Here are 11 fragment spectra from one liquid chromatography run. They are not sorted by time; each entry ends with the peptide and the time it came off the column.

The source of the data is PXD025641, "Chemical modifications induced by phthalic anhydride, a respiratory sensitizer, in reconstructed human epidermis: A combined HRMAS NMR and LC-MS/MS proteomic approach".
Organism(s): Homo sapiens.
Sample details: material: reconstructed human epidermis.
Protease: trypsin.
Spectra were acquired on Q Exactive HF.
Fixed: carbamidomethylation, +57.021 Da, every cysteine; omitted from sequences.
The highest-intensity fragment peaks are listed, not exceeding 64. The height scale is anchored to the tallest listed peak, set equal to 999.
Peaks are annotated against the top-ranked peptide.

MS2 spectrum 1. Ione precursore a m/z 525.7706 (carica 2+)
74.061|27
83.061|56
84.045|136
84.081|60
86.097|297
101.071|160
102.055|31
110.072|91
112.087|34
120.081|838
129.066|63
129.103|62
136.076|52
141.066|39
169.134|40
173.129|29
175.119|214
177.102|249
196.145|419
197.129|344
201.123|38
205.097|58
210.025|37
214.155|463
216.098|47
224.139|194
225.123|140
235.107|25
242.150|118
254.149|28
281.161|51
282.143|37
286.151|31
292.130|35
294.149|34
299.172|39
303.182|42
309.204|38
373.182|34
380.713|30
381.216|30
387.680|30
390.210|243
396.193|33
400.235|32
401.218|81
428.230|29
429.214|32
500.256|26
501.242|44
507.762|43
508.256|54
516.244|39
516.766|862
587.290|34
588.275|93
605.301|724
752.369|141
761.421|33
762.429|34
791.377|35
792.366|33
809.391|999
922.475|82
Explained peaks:
immonium Q-NH3: 84.05
immonium L/I: 86.10
a(1): 101.07
immonium R-NH3: 112.09
immonium F: 120.08
y(1): 175.12
internal GF-CO: 177.10
internal GF: 205.10
a(2): 214.16
internal SQ: 216.10
b(2)-H2O: 224.14
b(2)-NH3: 225.12
internal FS: 235.11
b(2): 242.15
b(3)-H2O: 281.16
b(3)-NH3: 282.14
y(2)-NH3: 286.15
internal GFS: 292.13
y(5)-H2O^2: 294.15
b(3): 299.17
y(3)-NH3: 373.18
y(3): 390.21
y(7)-H2O^2: 396.19
b(4)-H2O: 428.23
b(4)-NH3: 429.21
y(4)-H2O: 500.26
y(4)-NH3: 501.24
b(5)-NH3: 516.24
p-H2O^2: 516.77
y(5)-H2O: 587.29
y(5)-NH3: 588.28
y(5): 605.30
y(6): 752.37
y(7)-H2O: 791.38
y(7)-NH3: 792.37
y(7): 809.39
y(8): 922.48
Matches:
* QLGFSQSQR (confidence 99%)
RT: 48.3 min

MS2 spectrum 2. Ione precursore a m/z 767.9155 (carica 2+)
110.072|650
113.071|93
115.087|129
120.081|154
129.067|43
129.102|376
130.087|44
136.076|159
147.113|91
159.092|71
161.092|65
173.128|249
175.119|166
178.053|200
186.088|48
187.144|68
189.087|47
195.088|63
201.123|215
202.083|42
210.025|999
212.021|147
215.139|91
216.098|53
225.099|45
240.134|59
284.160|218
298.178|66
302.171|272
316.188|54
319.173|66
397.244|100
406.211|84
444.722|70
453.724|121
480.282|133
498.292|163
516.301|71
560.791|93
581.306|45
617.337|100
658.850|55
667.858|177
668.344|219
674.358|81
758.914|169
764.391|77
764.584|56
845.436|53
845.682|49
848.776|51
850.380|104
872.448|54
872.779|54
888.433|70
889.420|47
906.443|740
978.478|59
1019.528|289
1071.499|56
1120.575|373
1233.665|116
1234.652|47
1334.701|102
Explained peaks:
immonium H: 110.07
immonium Y: 136.08
internal TS-CO: 161.09
a(2): 173.13
y(1): 175.12
internal LT-CO: 187.14
internal TS: 189.09
b(2): 201.12
internal LT: 215.14
b(3)-H2O: 284.16
internal TLT-H2O: 298.18
b(3): 302.17
internal TLT: 316.19
y(3): 319.17
b(4)-H2O: 397.24
y(8)-H2O^2: 444.72
y(8)^2: 453.72
b(5)-H2O: 498.29
b(5): 516.30
y(10)^2: 560.79
y(5): 581.31
y(11)^2: 617.34
y(12)-H2O^2: 658.85
y(12)^2: 667.86
y(6): 668.34
p-H2O^2: 758.91
y(8)-H2O: 888.43
y(8)-NH3: 889.42
y(8): 906.44
y(9): 1019.53
y(10): 1120.58
y(11): 1233.67
y(12): 1334.70
Matches:
* SLTLTIHTSYVGSR (confidence 99%)
RT: 83.1 min

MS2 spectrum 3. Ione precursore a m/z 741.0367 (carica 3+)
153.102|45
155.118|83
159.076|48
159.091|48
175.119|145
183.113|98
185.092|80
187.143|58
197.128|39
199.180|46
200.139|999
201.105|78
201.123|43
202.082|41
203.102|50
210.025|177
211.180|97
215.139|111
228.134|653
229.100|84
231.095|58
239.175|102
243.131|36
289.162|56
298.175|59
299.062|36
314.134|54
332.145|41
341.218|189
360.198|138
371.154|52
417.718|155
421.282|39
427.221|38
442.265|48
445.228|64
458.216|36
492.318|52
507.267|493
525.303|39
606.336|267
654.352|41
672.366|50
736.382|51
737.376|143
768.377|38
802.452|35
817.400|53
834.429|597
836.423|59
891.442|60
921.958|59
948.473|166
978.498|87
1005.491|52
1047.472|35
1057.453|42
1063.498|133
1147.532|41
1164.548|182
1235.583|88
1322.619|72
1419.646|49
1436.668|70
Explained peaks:
internal SA: 159.08
y(1): 175.12
internal TT-H2O: 185.09
internal IT-CO: 187.14
internal IT-H2O: 197.13
a(2): 200.14
internal PM-CO: 201.11
internal NS: 202.08
internal TT: 203.10
internal IT: 215.14
b(2): 228.13
internal PM: 229.10
internal TE: 231.10
y(2): 289.16
internal TTE-H2O: 314.13
internal TTE: 332.15
b(3): 341.22
y(3): 360.20
y(7)^2: 417.72
b(4): 442.27
internal ITTE: 445.23
y(4): 507.27
b(5)-H2O: 525.30
y(5): 606.34
y(6): 737.38
y(7)-NH3: 817.40
y(7): 834.43
y(8): 948.47
y(9): 1063.50
y(10): 1164.55
y(11): 1235.58
y(12): 1322.62
y(13): 1436.67
Matches:
* NIITTELNSATDNPMVFANR (confidence 99%)
RT: 132.3 min

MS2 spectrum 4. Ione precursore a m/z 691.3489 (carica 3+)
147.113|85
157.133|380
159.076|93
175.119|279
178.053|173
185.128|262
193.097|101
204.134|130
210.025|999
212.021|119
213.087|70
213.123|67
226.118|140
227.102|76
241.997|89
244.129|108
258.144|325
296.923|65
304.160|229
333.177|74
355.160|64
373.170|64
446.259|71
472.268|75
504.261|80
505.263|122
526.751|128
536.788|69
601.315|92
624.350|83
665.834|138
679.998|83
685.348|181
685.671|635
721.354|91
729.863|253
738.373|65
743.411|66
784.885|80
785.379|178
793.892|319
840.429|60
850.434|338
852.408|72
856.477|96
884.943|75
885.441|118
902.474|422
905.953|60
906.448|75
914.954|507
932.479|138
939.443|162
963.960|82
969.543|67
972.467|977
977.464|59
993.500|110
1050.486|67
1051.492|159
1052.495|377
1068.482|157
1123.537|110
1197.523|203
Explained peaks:
y(1): 175.12
b(2)-H2O: 226.12
b(2)-NH3: 227.10
b(2): 244.13
y(2): 304.16
b(3)-H2O: 355.16
b(3): 373.17
y(7)^2: 472.27
y(8)^2: 536.79
y(9)^2: 601.32
y(10)^2: 665.83
p-H2O^3: 685.35
p-NH3^3: 685.67
y(11)-NH3^2: 721.35
y(11)^2: 729.86
y(12)-H2O^2: 784.89
y(12)-NH3^2: 785.38
y(12)^2: 793.89
y(13)^2: 850.43
b(14)^2: 884.94
b(14)^2 13C: 885.44
y(14)-H2O^2: 905.95
y(14)-NH3^2: 906.45
y(14)^2: 914.95
y(15)-NH3^2: 963.96
y(15)^2: 972.47
Matches:
* KDELQQEEEQLLREER (confidence 99%)
RT: 93.9 min

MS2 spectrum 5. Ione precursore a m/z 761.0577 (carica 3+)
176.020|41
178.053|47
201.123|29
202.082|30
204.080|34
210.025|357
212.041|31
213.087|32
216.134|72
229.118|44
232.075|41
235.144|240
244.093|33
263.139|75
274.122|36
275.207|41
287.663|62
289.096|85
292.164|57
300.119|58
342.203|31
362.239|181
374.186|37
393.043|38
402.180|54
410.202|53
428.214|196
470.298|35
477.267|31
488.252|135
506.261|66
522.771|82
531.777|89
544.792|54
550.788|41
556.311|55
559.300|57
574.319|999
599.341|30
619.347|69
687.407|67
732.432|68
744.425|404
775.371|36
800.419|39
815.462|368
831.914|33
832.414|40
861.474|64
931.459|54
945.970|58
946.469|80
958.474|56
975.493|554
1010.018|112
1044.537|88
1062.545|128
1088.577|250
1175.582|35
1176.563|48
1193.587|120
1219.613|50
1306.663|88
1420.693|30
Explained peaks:
internal DL-CO: 201.12
internal NS: 202.08
internal CA-CO: 204.08
internal PD: 213.09
internal SK: 216.13
internal DL: 229.12
internal CA: 232.08
a(2): 235.14
internal EN: 244.09
b(2): 263.14
internal LC: 274.12
y(2): 275.21
y(5)^2: 287.66
internal CAG: 289.10
internal YK: 292.16
internal PDS: 300.12
internal DLL: 342.20
y(3): 362.24
internal LCAG: 402.18
internal PDSK: 428.21
internal KDLL: 470.30
y(4): 477.27
b(4): 506.26
b(9)-H2O^2: 522.77
b(9)^2: 531.78
y(10)^2: 544.79
y(5)-H2O: 556.31
y(5): 574.32
b(5): 619.35
y(6): 687.41
b(6): 732.43
y(7): 744.43
y(14)^2: 775.37
y(8): 815.46
y(15)^2: 831.91
y(15)^2 13C: 832.41
b(7): 861.47
y(17)^2: 945.97
y(17)^2 13C: 946.47
y(9): 975.49
y(18)^2: 1010.02
b(9)-H2O: 1044.54
b(9): 1062.55
y(10): 1088.58
b(10)-H2O: 1175.58
b(10)-NH3: 1176.56
b(10): 1193.59
y(11): 1219.61
b(11): 1306.66
y(13): 1420.69
Matches:
* VYKDLLENSMLCAGIPDSKK (confidence 99%)
RT: 102.9 min

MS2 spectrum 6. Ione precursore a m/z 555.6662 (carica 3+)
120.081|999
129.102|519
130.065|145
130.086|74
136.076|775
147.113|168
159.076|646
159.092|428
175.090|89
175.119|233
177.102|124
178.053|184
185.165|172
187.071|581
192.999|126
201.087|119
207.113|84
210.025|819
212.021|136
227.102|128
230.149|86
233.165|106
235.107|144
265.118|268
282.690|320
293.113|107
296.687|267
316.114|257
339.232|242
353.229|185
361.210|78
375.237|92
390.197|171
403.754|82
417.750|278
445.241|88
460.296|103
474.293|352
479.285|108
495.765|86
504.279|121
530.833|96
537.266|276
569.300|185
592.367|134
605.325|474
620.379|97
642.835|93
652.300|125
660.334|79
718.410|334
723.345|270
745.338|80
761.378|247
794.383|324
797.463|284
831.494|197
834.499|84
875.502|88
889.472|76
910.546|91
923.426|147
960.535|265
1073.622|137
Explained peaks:
y(1): 175.12
b(5)^2: 296.69
b(6)^2: 353.23
y(3): 375.24
b(7)^2: 417.75
b(8)^2: 474.29
b(4): 479.29
y(4): 504.28
b(9)^2: 530.83
b(5): 592.37
y(5): 605.33
y(6): 718.41
y(7): 831.49
b(7): 834.50
y(8): 960.54
y(9): 1073.62
Matches:
* RKGHILELLTEVTR (confidence 99%)
RT: 100.5 min

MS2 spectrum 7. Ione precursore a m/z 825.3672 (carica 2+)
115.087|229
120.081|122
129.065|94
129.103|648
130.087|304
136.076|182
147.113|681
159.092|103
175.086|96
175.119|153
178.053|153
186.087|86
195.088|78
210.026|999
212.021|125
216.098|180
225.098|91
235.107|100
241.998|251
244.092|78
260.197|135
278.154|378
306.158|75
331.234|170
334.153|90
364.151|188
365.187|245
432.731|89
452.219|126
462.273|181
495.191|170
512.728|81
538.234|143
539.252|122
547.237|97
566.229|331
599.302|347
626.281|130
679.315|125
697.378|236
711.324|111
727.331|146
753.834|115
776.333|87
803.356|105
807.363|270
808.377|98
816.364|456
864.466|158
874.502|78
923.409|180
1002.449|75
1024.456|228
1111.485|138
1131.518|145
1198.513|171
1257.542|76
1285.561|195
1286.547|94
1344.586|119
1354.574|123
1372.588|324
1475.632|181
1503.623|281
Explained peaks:
immonium F: 120.08
y(1)-H2O: 129.10
y(1)-NH3: 130.09
y(1): 147.11
y(2): 278.15
y(3): 365.19
y(4): 452.22
b(8)^2: 512.73
y(5): 539.25
b(9)-H2O^2: 547.24
y(6): 626.28
y(7): 727.33
y(13)^2: 753.83
b(6): 776.33
p-H2O^2: 816.36
b(7): 923.41
y(9): 1002.45
b(8): 1024.46
b(9): 1111.49
b(10): 1198.51
b(11): 1285.56
a(12): 1344.59
b(12)-H2O: 1354.57
b(12): 1372.59
a(13): 1475.63
b(13): 1503.62
Matches:
* (+42.01)-TTCSRQFTSSSSMK (confidence 99%)
RT: 57.2 min

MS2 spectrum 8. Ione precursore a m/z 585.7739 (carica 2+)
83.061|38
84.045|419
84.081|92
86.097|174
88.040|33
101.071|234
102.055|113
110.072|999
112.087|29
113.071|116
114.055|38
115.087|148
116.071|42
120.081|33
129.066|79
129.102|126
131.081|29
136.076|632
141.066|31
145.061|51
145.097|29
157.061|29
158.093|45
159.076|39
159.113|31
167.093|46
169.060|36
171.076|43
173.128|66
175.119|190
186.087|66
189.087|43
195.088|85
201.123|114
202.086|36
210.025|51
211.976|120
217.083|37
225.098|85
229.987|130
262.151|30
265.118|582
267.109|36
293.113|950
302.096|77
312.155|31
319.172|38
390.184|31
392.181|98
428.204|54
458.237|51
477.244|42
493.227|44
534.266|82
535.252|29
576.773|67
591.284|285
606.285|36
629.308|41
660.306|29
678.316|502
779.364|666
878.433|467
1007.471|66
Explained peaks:
immonium E-H2O: 84.05
immonium E: 102.06
immonium R-NH3: 112.09
internal GT-CO: 131.08
immonium Y: 136.08
internal GT-H2O: 141.07
internal SG: 145.06
y(1)-NH3: 158.09
internal GT: 159.08
internal TS-H2O: 171.08
internal VT-CO: 173.13
y(1): 175.12
internal TS: 189.09
internal VT: 201.12
y(2): 262.15
a(2): 265.12
b(2): 293.11
y(9)^2: 390.18
b(3): 392.18
y(5): 477.24
b(4): 493.23
y(6): 534.27
p-H2O^2: 576.77
y(7): 591.28
y(8)-H2O: 660.31
y(8): 678.32
y(9): 779.36
y(10): 878.43
y(11): 1007.47
Matches:
* YEVTSGGGGTSR (confidence 99%)
RT: 31.9 min

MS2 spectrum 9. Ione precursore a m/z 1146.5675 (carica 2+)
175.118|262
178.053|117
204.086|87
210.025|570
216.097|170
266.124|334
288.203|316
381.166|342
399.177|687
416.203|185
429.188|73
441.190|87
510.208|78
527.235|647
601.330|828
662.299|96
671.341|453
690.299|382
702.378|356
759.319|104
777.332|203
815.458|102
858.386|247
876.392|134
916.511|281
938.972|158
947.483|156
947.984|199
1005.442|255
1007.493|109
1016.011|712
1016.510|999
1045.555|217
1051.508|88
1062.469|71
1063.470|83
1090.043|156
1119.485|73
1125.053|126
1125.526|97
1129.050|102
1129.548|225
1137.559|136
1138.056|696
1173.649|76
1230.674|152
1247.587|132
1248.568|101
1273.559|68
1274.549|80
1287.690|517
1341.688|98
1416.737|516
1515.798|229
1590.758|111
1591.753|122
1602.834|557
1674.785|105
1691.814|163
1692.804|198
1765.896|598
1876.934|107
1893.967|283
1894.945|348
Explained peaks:
y(1): 175.12
internal HQ: 266.12
y(2): 288.20
b(3)-H2O: 381.17
b(3): 399.18
internal HQY: 429.19
b(4)-NH3: 510.21
b(4): 527.24
y(5): 601.33
b(5): 690.30
y(6): 702.38
b(6)-H2O: 759.32
b(6): 777.33
y(7): 815.46
b(7)-H2O: 858.39
b(7): 876.39
y(8): 916.51
y(17)-NH3^2: 938.97
y(17)^2: 947.48
y(17)^2 13C: 947.98
b(8): 1005.44
y(18)-NH3^2: 1007.49
y(18)^2: 1016.01
y(18)^2 13C: 1016.51
y(9): 1045.56
b(9): 1062.47
b(9) 13C: 1063.47
b(10): 1119.49
p-H2O^2: 1137.56
p-NH3^2: 1138.06
y(10): 1173.65
y(11): 1230.67
b(11): 1247.59
y(12): 1287.69
y(13): 1416.74
y(14): 1515.80
b(14): 1590.76
b(14) 13C: 1591.75
y(15): 1602.83
b(15)-NH3: 1674.79
b(15): 1691.81
b(15) 13C: 1692.80
y(16): 1765.90
y(17)-NH3: 1876.93
y(17): 1893.97
Matches:
* NFHQYSVEGGKETLTPSELR (confidence 99%)
RT: 79.2 min

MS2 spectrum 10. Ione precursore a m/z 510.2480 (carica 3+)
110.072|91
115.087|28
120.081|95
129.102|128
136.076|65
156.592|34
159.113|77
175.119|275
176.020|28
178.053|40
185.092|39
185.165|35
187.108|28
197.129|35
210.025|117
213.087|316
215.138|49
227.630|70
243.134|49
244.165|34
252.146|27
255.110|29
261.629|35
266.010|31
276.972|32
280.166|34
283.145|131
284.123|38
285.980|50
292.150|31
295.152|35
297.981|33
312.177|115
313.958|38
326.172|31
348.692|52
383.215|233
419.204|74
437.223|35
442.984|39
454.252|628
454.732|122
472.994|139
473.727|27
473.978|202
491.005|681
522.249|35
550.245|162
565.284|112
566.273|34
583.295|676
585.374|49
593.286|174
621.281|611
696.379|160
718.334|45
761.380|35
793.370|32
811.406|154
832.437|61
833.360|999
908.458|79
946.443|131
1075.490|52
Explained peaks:
immonium H: 110.07
immonium F: 120.08
y(2)^2: 156.59
y(1): 175.12
internal PD-CO: 185.09
internal PD: 213.09
internal IE-CO: 215.14
y(4)^2: 227.63
internal IE: 243.13
b(2)-NH3: 255.11
y(5)-H2O^2: 283.15
internal APD: 284.12
y(5)^2: 292.15
y(2)-NH3: 295.15
y(2): 312.18
internal PDI: 326.17
y(6)^2: 348.69
y(3): 383.22
b(3): 419.20
y(4)-NH3: 437.22
y(4): 454.25
y(8)^2: 454.73
b(8)^2: 473.73
a(4): 522.25
b(4): 550.25
y(5)-H2O: 565.28
y(5)-NH3: 566.27
y(5): 583.30
a(5): 593.29
b(5): 621.28
y(6): 696.38
b(6): 718.33
y(7): 811.41
b(7): 833.36
y(8): 908.46
b(8): 946.44
b(9): 1075.49
Matches:
* DRFMAPDIEAAHR (confidence 99%)
RT: 67.7 min

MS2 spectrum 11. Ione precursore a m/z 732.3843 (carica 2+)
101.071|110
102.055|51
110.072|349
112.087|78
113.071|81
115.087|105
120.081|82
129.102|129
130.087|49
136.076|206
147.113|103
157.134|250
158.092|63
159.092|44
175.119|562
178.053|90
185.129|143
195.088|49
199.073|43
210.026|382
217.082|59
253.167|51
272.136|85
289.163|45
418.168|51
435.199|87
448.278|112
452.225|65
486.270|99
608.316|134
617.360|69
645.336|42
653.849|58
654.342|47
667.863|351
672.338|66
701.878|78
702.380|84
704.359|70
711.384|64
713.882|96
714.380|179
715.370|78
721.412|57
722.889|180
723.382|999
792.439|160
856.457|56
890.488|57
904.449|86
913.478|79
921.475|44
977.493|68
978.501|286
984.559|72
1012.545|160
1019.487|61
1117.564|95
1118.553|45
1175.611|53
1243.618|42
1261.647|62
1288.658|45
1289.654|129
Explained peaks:
a(1): 102.06
immonium R-NH3: 112.09
immonium Y: 136.08
internal AL-CO: 157.13
y(1)-NH3: 158.09
y(1): 175.12
internal AL: 185.13
b(2)-H2O: 199.07
b(2): 217.08
y(2)-NH3: 272.14
y(2): 289.16
y(3)-NH3: 435.20
y(3): 452.23
b(4): 486.27
y(5): 608.32
b(12)^2: 645.34
y(12)^2: 667.86
b(6): 672.34
y(6): 721.41
p-H2O^2: 723.38
y(7): 792.44
b(8): 856.46
y(8)-NH3: 904.45
b(9): 913.48
y(8): 921.48
y(9): 978.50
b(10): 1012.55
y(10)-NH3: 1117.56
b(11): 1175.61
b(12): 1289.65
Matches:
* ESLRGEALGVYNR (confidence 99%)
RT: 70.0 min